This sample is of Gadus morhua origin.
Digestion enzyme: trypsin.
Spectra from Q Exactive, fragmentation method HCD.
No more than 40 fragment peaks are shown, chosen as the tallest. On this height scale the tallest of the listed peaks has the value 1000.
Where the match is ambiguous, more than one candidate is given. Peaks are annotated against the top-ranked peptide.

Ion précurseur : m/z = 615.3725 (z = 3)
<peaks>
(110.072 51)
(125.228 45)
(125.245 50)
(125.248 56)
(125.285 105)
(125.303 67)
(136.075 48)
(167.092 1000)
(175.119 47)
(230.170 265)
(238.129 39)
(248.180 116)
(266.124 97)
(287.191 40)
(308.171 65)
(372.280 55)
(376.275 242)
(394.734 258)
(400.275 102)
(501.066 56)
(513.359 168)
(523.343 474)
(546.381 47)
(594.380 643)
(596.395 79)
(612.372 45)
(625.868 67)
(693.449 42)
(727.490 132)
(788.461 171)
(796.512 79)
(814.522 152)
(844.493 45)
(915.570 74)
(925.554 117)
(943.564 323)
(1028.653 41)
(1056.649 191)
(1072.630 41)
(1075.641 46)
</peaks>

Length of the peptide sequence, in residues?
A total of 12 residues.

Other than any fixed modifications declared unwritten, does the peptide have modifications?
Yes (a TMT 6/10/11-plex tag on the N-terminus, carbamidomethylation on H9 and a TMT 6/10/11-plex tag on K12).

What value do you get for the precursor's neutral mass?
A neutral mass of 1843.096 Da follows from (m/z − 1.00728) × 3.

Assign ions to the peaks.
y(1) +K[+229.1629] 376.275
y(2) +F 523.343
y(3) +A 594.380
y(4) +H[+57.0215] 788.461
y(4)^2+ 394.734
b(1) +[+229.1629]-G 287.191
b(2) +L 400.275
b(3) +L 513.359
b(5) +TL 727.490
b(6) +S 814.522
b(7) +E 943.564
b(8) +L 1056.649
b(9)^2+ +H[+57.0215] 625.868
b(4)-18 596.395
b(6)-18 796.512
b(7)-18 925.554
a(2) 372.280
a(7) 915.570
a(8) 1028.653
int(H[+57.0215]A-28) 238.129
int(H[+57.0215]A) 266.124
int(LH[+57.0215]) 308.171
immonium H 110.072
intact tag 230.170

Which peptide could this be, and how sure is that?
[+229.1629]-GLLTLSELH[+57.0215]AFK[+229.1629]
Estimated confidence: 0.90
Competing matches: -

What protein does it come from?
Hemoglobin subunit alpha-1 (hba1, P84609), residues 81 to 92.

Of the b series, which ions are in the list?
b1, b2, b3, b5, b6, b7, b8 and b9.

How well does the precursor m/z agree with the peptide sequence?
By calculation the m/z is 615.3730, which means an error of -0.9 ppm.

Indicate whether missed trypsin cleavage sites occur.
None present.